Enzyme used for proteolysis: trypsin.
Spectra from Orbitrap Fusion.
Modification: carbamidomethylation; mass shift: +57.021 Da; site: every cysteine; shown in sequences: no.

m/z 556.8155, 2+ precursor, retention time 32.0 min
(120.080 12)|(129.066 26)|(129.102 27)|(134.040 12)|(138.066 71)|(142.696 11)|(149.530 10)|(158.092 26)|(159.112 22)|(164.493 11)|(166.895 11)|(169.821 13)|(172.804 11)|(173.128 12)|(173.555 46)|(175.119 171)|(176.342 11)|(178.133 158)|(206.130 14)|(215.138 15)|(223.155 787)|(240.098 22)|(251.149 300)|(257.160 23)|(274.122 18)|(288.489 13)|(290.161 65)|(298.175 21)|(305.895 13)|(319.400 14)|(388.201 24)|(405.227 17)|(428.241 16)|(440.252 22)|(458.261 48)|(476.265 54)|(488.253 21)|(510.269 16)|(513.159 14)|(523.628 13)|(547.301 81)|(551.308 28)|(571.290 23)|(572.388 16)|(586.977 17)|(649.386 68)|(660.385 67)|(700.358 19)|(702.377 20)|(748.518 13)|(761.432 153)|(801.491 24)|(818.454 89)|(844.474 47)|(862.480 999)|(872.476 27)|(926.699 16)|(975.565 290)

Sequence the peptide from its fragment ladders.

For precursor m/z 556.8155 and charge 2+: neutral mass 1111.616 Da.

y ions read from the C-terminal end; the starting point is water plus a proton (19.018):
y1 175.119: +156.101 = R
y3 405.227: +230.108 = possibly E + T, or M + V (order not shown)
y4 476.265: +71.038 = A
y5 547.301: +71.036 = A
y6 660.385: +113.084 = L/I
y7 761.432: +101.047 = T
y8 862.480: +101.048 = T
y9 975.565: +113.085 = L/I
Mass difference, last y ion to MH+: 137.06 = H

Result: HLTTLAA[230.108]R, incomplete where a mass is shown. L is written for L/I.

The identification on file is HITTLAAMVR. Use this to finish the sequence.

230.108 = MV (calculated 230.109)
The peptide's calculated mass is 1111.617 Da.

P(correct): 0.99
Assignments:
y1-17 158.09
y1 175.12
internal IT 215.14
a2 223.16
b2 251.15
y2-17 257.16
internal AAM 274.12
y3-17 388.20
y3 405.23
y4 476.27
y5 547.30
y6 660.39
y7 761.43
y8-18 844.47
y8 862.48
y9 975.57